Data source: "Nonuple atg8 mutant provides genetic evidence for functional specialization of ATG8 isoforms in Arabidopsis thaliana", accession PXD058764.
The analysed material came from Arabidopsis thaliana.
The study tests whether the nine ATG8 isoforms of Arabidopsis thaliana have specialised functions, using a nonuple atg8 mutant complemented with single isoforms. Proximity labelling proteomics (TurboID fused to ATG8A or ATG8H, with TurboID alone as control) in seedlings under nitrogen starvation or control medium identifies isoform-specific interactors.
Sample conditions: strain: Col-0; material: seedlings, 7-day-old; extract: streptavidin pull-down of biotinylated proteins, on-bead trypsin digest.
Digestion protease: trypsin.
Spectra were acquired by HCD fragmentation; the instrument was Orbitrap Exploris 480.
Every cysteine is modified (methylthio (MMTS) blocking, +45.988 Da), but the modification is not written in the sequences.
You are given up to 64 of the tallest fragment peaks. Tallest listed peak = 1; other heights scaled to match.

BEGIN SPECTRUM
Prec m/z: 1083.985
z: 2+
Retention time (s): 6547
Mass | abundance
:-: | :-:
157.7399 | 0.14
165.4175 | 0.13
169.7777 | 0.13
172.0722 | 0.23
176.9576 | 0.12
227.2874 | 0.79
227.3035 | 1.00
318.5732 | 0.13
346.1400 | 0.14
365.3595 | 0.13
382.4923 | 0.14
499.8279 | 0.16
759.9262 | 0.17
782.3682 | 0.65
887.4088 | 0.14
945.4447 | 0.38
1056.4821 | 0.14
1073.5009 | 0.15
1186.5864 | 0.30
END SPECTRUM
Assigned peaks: {"782.3682": "y6", "945.4447": "y7 +Y", "1073.5009": "y8 +Q", "1186.5864": "y9 +I", "172.0722": "b2 +GN", "1056.4821": "y8-NH3"}
Peptide call: GNFTDGPYEIQYPEDFFK
Estimated probability: 0.90
Bonds covered: 5 of 17
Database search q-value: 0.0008
Measured neutral mass: 2165.955 Da
Stretches of unproven order: G1-N2, F3-E9, P13-K18